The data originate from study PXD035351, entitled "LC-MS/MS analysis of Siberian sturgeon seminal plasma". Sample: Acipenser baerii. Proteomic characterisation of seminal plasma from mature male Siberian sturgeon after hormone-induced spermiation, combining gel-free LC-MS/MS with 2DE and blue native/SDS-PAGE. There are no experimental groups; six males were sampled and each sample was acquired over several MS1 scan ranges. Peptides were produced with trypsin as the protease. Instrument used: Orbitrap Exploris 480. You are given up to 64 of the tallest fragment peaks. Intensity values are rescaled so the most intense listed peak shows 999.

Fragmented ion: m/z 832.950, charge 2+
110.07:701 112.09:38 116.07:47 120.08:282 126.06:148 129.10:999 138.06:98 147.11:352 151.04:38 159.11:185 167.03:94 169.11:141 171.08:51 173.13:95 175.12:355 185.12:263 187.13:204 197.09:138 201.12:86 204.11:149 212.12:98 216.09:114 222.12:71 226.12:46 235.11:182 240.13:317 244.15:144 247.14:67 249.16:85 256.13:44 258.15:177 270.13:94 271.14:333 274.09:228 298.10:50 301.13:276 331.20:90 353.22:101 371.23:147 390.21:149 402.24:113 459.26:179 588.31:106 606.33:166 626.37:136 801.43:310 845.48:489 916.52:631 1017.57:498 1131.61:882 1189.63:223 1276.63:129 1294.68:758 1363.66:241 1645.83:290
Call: KELYNTASAALISQR
ID confidence: 0.99
Mods: none
Elemental formula: C72H121N21O24
Matched intensity: 37%
Backbone bonds with an ion: 8 of 14
Neutral mass: 1663.885 Da
Residues whose order the peaks leave open: K1-E2, S8-I12, S13-Q14
Identified fragments:
110.07 701 ?
112.09 38 R-17 immonium
116.07 47 ?
120.08 282 ?
126.06 148 ?
129.10 999 ?
138.06 98 ?
147.11 352 ?
151.04 38 ?
159.11 185 ?
167.03 94 ?
169.11 141 ?
171.08 51 ?
173.13 95 ?
175.12 355 y1
185.12 263 ?
187.13 204 ?
197.09 138 ?
201.12 86 ?
204.11 149 ?
212.12 98 ?
216.09 114 ?
222.12 71 ?
226.12 46 ?
235.11 182 ?
240.13 317 b2-18
244.15 144 ?
247.14 67 ?
249.16 85 ?
256.13 44 ?
258.15 177 b2
270.13 94 ?
271.14 333 ?
274.09 228 ?
298.10 50 ?
301.13 276 ?
331.20 90 ?
353.22 101 b3-18
371.23 147 b3
390.21 149 y3
402.24 113 ?
459.26 179 ?
588.31 106 ?
606.33 166 ?
626.37 136 ?
801.43 310 ?
845.48 489 y8
916.52 631 y9
1017.57 498 y10
1131.61 882 y11
1189.63 223 ?
1276.63 129 ?
1294.68 758 y12
1363.66 241 ?
1645.83 290 ?